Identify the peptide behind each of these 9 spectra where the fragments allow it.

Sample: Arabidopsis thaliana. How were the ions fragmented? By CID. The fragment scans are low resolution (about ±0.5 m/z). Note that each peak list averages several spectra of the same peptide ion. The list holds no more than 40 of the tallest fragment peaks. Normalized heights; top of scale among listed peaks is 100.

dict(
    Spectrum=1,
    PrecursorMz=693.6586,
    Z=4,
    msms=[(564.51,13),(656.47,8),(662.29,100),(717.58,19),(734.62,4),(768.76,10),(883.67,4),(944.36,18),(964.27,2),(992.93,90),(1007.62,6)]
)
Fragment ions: 564.51 y2, 734.62 y4, 944.36 y16 2+, 992.93 y17 2+, 717.58 y4-NH3
Putative peptide: (+304.21)-QLGGQPPSIVSGAADEILAVLK(+304.21)
Confidence: about even
Lower-ranked matches: none in contention

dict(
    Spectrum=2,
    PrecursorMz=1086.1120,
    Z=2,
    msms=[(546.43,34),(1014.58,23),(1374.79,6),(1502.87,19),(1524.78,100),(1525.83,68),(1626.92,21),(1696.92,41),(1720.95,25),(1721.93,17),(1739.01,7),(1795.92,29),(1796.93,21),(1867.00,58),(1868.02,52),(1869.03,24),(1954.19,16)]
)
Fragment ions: 1014.58 y6, 1524.78 y11, 1696.92 y13, 1795.92 y14, 546.43 b3, 1502.87 b12, 1720.95 b14, 1525.83 y11 iso1, 1721.93 b14 iso1, 1796.93 y14 iso1
Putative peptide: (+304.21)-AVATPNSVLSEEAFK(+304.21)
Confidence: almost certain
Lower-ranked matches: none in contention
Matched intensity: 67%
Cleavages seen: 7 of 14
Residues whose order the peaks leave open: P5-L9, S10-E12, A13-F14

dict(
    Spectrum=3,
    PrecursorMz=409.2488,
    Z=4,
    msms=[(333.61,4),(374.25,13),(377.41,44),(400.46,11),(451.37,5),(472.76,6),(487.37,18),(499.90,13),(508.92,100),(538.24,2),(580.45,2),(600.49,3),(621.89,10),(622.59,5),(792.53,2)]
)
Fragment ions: 451.37 y1, 580.45 y2, 508.92 y6 2+, 377.41 y7 3+, 621.89 y8 2+, 374.25 b4 2+, 499.90 y6-H2O 2+, 487.37 b2-H2O, 600.49 b3-H2O
Putative peptide: (+304.21)-SLIQ(+0.98)AHVEK(+304.21)
Confidence: almost certain
Lower-ranked matches: none in contention
Matched intensity: 88%
Cleavages seen: 6 of 8
Residues whose order the peaks leave open: A5-V7

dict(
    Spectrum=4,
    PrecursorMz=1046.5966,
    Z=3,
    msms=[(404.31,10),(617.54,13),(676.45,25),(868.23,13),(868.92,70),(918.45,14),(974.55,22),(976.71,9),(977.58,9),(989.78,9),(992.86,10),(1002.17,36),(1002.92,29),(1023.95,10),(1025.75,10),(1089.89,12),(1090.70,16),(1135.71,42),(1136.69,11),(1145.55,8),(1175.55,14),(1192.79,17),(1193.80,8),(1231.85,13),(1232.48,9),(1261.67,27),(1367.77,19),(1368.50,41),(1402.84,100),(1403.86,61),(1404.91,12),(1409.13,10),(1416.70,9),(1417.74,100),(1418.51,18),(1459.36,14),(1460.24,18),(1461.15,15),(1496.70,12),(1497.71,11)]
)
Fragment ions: 676.45 y6, 974.55 y9, 1192.79 y11, 1402.84 y13, 1002.17 y16 2+, 1145.55 y19 2+, 1261.67 y21 2+, 1367.77 y23 2+, 404.31 b1, 617.54 b3, 1135.71 b8, 868.92 b11 2+, 1231.85 b18 2+, 1136.69 b8 iso1, 1193.80 y11 iso1, 1403.86 y13 iso1
Putative peptide: (+304.21)-VNVTMSAQPAK(+304.21)PIFAGQLPFGLSR
Confidence: highly likely
Lower-ranked matches: none in contention
Matched intensity: 53%
Cleavages seen: 8 of 23
Residues whose order the peaks leave open: N2-V3, T4-M5, S6-Q8, P9-K11, P12-I13, F14-A15, G16-L18, P19-R24

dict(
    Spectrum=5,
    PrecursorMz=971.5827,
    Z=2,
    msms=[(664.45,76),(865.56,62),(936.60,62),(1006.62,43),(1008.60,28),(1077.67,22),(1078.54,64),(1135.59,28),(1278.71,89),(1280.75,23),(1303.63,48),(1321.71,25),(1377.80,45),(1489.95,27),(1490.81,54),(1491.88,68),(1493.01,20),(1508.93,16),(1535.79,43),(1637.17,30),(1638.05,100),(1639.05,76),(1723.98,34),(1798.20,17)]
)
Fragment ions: 1006.62 y8, 1077.67 y9, 1278.71 y11, 1377.80 y12, 1490.81 y13, 664.45 b3, 865.56 b5, 936.60 b6, 1078.54 b8, 1135.59 b9, 1321.71 b11, 1491.88 b13, 1303.63 b11-H2O, 1493.01 b13 iso1
Putative peptide: (+304.21)-FLVSNAAAGSVIGK(+304.21)
Confidence: almost certain
Lower-ranked matches: none in contention
Matched intensity: 64%
Cleavages seen: 9 of 13
Residues whose order the peaks leave open: S4-N5, S10-V11, I12-G13

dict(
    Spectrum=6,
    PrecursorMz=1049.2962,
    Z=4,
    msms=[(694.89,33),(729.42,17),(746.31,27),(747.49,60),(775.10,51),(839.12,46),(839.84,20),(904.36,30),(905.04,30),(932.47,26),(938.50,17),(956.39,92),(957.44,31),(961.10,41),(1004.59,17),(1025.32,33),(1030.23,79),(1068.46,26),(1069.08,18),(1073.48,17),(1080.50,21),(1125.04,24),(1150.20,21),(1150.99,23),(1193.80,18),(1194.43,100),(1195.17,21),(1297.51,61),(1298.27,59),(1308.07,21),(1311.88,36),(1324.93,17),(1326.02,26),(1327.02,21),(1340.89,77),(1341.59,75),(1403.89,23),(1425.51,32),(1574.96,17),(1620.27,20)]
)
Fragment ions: 746.31 y6, 956.39 y8, 694.89 y9 2+, 775.10 y10 2+, 839.12 y11 2+, 904.36 y12 2+, 961.10 y13 2+, 1025.32 y14 2+, 1068.46 y15 2+, 1125.04 y16 2+, 1425.51 y21 2+, 1150.20 y27 3+, 747.49 b5, 1030.23 b17 2+, 1073.48 b18 2+, 1194.43 b20 2+, 1403.89 b23 2+, 1620.27 b24 2+, 938.50 y8-H2O, 729.42 b5-H2O or y6-NH3, 957.44 y8 iso1
Putative peptide: (+304.21)-GANSIPTDATIDLDEQISQLMQC(+57.02)K(+304.21)PLSEQQVR
Confidence: about even
Lower-ranked matches: (+304.21)-GANSLPTDATLDLDEQISQLMQC(+57.02)K(+304.21)PLSEQQVR [about even]

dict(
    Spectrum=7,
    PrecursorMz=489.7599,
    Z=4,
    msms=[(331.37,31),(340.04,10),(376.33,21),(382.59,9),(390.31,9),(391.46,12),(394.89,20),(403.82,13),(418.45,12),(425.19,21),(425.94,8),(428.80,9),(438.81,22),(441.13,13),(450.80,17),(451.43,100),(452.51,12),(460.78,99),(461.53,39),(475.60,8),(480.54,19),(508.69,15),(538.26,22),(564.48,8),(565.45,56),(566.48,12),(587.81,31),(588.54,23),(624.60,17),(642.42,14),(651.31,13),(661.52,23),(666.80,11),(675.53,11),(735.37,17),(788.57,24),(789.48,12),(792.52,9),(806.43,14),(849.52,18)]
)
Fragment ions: 451.43 y1, 564.48 y2, 538.26 y6 2+, 587.81 y7 2+, 661.52 y8 2+, 452.51 y1 iso1
Putative peptide: (+304.21)-DNTFVYMC(+57.02)GLK(+304.21)
Confidence: almost certain
Lower-ranked matches: none in contention
Matched intensity: 23%
Cleavages seen: 5 of 10
Residues whose order the peaks leave open: D1-T3, Y6-G9

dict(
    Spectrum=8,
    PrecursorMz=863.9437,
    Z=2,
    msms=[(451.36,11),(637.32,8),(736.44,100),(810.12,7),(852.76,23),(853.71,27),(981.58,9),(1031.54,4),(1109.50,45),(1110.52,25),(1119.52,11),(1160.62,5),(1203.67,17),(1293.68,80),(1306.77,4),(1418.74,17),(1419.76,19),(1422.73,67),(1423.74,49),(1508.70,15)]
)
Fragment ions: 736.44 y6, 1109.50 y9, 1293.68 y11, 1203.67 b8, 1110.52 y9 iso1
Putative peptide: (+304.21)-EAIEEDLVEGYR
Confidence: highly likely
Lower-ranked matches: none in contention
Matched intensity: 49%
Cleavages seen: 4 of 11
Residues whose order the peaks leave open: A2-I3, E4-D6, L7-V8, E9-R12

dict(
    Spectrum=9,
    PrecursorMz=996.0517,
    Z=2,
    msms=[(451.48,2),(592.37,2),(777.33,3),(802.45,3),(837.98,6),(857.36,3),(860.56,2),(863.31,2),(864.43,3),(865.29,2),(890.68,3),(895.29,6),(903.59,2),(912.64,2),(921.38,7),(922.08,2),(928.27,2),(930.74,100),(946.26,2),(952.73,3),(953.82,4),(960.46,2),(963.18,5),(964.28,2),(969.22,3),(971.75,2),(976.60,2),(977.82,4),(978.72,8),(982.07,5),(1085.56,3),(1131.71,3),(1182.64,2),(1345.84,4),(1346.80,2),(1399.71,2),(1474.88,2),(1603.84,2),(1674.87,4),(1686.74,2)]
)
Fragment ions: 592.37 b3, 777.33 b5, 890.68 b6, 1131.71 b8, 1345.84 b10, 1474.88 b11, 1603.84 b12, 1674.87 b13, 1346.80 b10 iso1
Putative peptide: (+304.21)-STVGQLIQTLEEANAL
Confidence: highly likely
Lower-ranked matches: none in contention
Matched intensity: 11%
Cleavages seen: 8 of 15
Residues whose order the peaks leave open: S1-V3, G4-Q5, I7-Q8, T9-L10, N14-L16